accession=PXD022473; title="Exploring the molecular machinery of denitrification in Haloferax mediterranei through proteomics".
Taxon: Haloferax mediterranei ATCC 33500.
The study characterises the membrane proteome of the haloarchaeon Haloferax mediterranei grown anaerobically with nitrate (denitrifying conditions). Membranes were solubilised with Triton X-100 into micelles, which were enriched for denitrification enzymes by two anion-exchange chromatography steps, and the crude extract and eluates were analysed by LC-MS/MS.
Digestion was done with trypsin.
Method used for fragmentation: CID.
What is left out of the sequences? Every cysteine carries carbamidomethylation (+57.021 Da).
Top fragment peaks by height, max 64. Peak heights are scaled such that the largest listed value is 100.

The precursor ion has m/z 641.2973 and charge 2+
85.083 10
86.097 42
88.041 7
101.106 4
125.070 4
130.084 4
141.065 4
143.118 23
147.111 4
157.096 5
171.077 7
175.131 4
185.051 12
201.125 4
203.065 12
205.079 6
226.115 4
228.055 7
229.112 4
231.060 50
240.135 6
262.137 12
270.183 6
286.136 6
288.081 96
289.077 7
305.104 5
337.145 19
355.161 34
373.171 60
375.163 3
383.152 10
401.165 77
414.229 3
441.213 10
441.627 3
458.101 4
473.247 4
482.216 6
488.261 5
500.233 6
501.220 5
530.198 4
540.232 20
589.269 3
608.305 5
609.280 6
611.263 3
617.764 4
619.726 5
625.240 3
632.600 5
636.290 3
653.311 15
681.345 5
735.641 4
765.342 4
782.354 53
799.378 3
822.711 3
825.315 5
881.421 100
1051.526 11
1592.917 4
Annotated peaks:
147.111 → y1 +K
262.137 → y2 +D
540.232 → y4 +DY
653.311 → y5 +I
782.354 → y6 +E
881.421 → y7 +V
441.213 → y7^2
1051.526 → y9 +GI
231.060 → b2 +DD
288.081 → b3 +G
401.165 → b4 +I
500.233 → b5 +V
130.084 → y1-17
636.290 → y5-17
383.152 → b4-18
611.263 → b6-18
88.041 → a1
203.065 → a2
373.171 → a4
86.097 → immonium L/I
101.106 → immonium K
Shortlist:
1. DDGIVEIDYDK - 0.99
Modifications: none
Formula: C55H84N12O23
Monoisotopic mass: 1280.5772 Da
Precursor mass error: +2.2 ppm
Intensity explained: 69%
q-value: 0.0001
Measured neutral mass: 1280.580 Da